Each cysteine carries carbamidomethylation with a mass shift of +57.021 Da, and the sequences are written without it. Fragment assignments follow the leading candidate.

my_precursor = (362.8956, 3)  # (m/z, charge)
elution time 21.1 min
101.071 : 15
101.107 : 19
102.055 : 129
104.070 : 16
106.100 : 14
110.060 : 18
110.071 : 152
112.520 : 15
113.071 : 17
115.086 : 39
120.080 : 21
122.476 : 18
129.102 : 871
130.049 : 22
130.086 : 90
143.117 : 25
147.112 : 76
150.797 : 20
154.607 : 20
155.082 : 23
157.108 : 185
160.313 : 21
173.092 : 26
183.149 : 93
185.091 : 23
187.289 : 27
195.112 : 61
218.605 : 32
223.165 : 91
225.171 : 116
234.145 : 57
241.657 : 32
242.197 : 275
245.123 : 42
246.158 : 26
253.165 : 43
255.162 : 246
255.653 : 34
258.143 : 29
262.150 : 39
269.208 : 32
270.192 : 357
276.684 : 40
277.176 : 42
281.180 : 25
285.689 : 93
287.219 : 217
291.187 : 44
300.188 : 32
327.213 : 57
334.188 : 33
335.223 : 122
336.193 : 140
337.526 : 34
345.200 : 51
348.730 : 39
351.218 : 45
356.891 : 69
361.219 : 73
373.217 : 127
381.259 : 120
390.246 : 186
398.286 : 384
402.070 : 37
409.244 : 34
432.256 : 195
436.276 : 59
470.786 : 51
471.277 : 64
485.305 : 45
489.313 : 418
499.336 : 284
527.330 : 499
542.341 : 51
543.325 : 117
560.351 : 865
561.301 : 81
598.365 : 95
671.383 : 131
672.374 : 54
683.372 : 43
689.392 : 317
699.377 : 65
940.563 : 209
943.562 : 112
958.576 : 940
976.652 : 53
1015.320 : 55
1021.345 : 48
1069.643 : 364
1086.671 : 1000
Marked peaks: Imm-K = 101.107, Imm-E = 102.055, y1-H2O = 129.102, y1-NH3 = 130.086, y1 = 147.112, y2 = 234.145, a2 = 242.197, b2-NH3 = 253.165, b4-H2O(2+) = 255.162, b4-NH3(2+) = 255.653, int. KE = 258.143, b2 = 270.192, int. AVR = 327.213, y6-H2O(2+) = 336.193, y6(2+) = 345.200, parent-H2O(3+) = 356.891, y3-NH3 = 373.217, b3-NH3 = 381.259, y3 = 390.246, b3 = 398.286, y7(2+) = 409.244, b8(2+) = 470.786, y4 = 489.313, a4 = 499.336, b4 = 527.330, y5-H2O = 542.341, y5-NH3 = 543.325, y5 = 560.351, b5 = 598.365, y6-H2O = 671.383, y6 = 689.392, b8 = 940.563, parent = 1086.671
Suggested sequence: RIKEAVRSK
Reliability: confident, 99%
Modifications: none | Calculated monoisotopic mass: 1085.6669 Da | Precursor mass error: -1.8 ppm | Source protein: Kinesin-1 heavy chain (KIF5B, P33176) | Protein positions: 901-909 | Precursor neutral mass: 1085.665 Da

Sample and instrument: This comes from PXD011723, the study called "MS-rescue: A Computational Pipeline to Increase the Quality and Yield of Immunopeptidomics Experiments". This sample is of Homo sapiens origin. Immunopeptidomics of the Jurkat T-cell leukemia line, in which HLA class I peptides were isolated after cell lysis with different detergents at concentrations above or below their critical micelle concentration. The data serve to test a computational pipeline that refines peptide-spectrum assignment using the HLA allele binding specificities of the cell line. Detergent lysis, W6/32 anti-HLA class I immunoprecipitation, acid elution, reversed-phase prefractionation pooled into two fractions (odd/even), nano-UPLC-MS/MS on Orbitrap Fusion Lumos, unspecific cleavage, label-free. Take into account that no protease digestion was applied to these peptides. Instrument of acquisition: Orbitrap Fusion Lumos.